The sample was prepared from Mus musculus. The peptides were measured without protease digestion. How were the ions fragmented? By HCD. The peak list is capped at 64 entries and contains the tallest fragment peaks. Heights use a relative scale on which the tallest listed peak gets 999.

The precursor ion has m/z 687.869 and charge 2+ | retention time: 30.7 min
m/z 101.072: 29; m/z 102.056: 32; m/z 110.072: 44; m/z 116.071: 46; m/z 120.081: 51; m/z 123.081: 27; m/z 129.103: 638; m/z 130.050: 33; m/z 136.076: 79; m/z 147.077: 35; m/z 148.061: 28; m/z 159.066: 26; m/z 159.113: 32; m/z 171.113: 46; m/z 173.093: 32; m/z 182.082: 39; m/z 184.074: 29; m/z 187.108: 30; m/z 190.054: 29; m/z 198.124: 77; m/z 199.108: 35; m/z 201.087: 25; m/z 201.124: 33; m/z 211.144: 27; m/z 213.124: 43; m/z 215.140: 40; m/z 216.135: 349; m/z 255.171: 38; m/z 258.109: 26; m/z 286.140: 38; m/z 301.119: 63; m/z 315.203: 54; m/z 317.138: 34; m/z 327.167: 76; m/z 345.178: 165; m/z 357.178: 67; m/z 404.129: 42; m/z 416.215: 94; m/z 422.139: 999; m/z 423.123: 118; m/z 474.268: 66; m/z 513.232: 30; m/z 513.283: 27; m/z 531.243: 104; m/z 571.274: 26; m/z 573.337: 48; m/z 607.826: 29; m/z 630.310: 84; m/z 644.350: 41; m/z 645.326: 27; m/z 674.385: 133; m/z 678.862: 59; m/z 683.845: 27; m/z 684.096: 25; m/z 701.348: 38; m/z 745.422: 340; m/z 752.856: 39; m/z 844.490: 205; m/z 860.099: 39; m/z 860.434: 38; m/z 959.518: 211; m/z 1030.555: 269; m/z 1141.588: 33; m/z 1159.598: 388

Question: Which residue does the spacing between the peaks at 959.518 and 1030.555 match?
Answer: With a residue mass of 71.037, alanine (A) matches the gap of 71.037.

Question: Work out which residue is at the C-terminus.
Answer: Glutamate, i.e. E.

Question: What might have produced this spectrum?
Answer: SKEADVATVRLGE
Estimated probability: 99%

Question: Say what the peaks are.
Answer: 102.056: imm. E, 130.050: y1-H2O, 148.061: y1, 171.113: VA internal, 173.093: AT internal, 198.124: b2-H2O, 199.108: b2-NH3, 201.087: EA internal, 201.124: TV internal, 216.135: b2, 286.140: ADV internal, 327.167: b3-H2O, 345.178: b3, 357.178: ADVA internal, 416.215: b4, 474.268: y4, 513.232: b5-H2O, 531.243: b5, 573.337: y5, 630.310: b6, 644.350: y12^2, 674.385: y6, 678.862: p-H2O^2, 701.348: b7, 745.422: y7, 844.490: y8, 959.518: y9, 1030.555: y10, 1141.588: y11-H2O, 1159.598: y11

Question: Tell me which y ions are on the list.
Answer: y1, y4, y5, y6, y7, y8, y9, y10, y11 and y12.